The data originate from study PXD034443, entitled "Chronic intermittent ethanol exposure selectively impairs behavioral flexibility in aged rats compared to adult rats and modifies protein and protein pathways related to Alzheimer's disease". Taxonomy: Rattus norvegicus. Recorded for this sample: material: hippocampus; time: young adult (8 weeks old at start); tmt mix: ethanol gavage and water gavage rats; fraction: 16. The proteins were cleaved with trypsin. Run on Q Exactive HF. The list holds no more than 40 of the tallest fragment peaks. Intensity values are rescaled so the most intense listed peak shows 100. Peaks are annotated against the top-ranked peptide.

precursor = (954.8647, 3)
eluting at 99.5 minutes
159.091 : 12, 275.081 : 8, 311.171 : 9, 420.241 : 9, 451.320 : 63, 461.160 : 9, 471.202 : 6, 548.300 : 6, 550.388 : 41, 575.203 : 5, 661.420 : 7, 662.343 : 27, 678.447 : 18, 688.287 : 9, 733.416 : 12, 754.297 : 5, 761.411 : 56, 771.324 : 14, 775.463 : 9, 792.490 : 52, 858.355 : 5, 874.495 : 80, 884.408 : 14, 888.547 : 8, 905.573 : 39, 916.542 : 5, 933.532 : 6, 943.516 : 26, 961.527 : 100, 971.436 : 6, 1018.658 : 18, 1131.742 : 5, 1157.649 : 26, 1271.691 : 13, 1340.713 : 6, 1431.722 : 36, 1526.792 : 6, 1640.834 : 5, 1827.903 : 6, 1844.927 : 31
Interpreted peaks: 451.320: y1 +K[+304.2071] | 550.388: y2 +V | 678.447: y3 +Q | 792.490: y4 +N | 905.573: y5 +L | 1018.658: y6 +L | 1131.742: y7 +L | 420.241: b1 +[+304.2071]-D | 548.300: b2 +Q | 662.343: b3 +N | 761.411: b4 +V | 874.495: b5 +L | 961.527: b6 +S | 1157.649: b8 +PV | 1271.691: b9 +N | 1431.722: b10 +C[+57.0215] | 1844.927: b13 +WNL | 661.420: y3-NH3 | 775.463: y4-NH3 | 888.547: y5-NH3 | 943.516: b6-H2O | 1827.903: b13-NH3 | 733.416: a4 | 933.532: a6 | 275.081: internal NC[+57.0215] | 311.171: internal PVN | 461.160: internal NC[+57.0215]W | 471.202: internal PVNC[+57.0215] | 575.203: internal NC[+57.0215]WN | 771.324: internal PVNC[+57.0215]WN | 159.091: imm W
Best candidate: [+304.2071]-DQNVLSPVNC[+57.0215]WNLLLNQVK[+304.2071] (99%)
Modifications: a TMTpro tag on the N-terminus, carbamidomethylation on C10 and a TMTpro tag on K19; Formula: C115[13C]14H210N30[15N]4O36S; Precursor mass error: +0.1 ppm; Share of listed intensity explained: 92%; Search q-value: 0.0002; Source protein: SLIT-ROBO Rho GTPase-activating protein 2 (Srgap2, D4A208); Order not shown by the fragments: P7-V8, W11-N12